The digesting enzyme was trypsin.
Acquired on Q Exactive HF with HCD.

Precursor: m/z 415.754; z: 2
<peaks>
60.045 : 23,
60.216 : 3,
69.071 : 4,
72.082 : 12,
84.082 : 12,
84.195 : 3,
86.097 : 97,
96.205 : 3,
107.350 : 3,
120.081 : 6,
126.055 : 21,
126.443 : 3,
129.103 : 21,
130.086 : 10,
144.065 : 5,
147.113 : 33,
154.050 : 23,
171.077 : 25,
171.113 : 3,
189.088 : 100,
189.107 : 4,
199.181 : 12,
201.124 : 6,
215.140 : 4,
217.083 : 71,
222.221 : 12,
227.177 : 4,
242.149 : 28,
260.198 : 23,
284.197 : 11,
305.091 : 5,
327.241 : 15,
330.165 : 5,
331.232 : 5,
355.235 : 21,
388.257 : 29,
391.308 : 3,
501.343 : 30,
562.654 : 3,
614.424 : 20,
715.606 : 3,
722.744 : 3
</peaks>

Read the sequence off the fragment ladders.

The precursor sits at m/z 415.754 with charge 2+, so the neutral mass is 829.493 Da.

Reading from the C-terminal end, the y series starts at water plus a proton (19.018):
y1 147.113: +128.095 = K
y2 260.198: +113.085 = L/I
y3 331.232: +71.034 = A
y4 388.257: +57.025 = G
y5 501.343: +113.086 = L/I
y6 614.424: +113.081 = L/I
MH+ minus the last y ion: 216.08 = a gap consistent with D + T, or E + S

b series, N-terminal residue first, counted from a proton (1.007):
b2 217.083: +216.076 = a gap consistent with D + T, or E + S
b3 330.165: +113.082 = L/I

Putting the steps together: <216.076>LLGALK. This is not a full sequence. Each L may be isoleucine.

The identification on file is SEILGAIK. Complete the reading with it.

216.076 = SE (calculated 216.075)
The whole peptide comes to 829.491 Da, against 829.493 measured.

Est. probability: 99%
Fragment ions: 60.045 a1 | 84.082 K-NH3 immonium | 86.097 L/I immonium | 129.103 y1-H2O | 130.086 y1-NH3 | 147.113 y1 | 171.113 internal LG | 189.088 a2 | 199.181 internal IL-CO | 217.083 b2 | 227.177 internal IL | 242.149 internal LGA | 260.198 y2 | 284.197 internal ILG | 330.165 b3 | 331.232 y3 | 355.235 internal ILGA | 388.257 y4 | 501.343 y5 | 614.424 y6